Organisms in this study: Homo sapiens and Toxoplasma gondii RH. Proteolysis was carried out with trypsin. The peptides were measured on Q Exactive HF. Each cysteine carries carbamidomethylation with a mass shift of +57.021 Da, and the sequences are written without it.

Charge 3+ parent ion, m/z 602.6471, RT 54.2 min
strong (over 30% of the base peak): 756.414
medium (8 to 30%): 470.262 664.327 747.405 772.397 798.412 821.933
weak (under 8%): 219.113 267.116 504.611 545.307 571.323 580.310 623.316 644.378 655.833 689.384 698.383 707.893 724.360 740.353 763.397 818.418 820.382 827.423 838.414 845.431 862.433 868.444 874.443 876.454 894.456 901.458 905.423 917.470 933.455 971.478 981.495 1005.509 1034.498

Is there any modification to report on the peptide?
No, nothing to report.

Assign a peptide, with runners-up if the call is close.
YMPVREEEKVELQR (99%)

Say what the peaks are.
ion	m/z
a2	267.116
int(VELQ)	470.262
y12+++	504.611
y4	545.307
y9++	580.310
y5	644.378
y11++	707.893
y12-H2O++	747.405
y12++	756.414
y13++	821.933
b7	905.423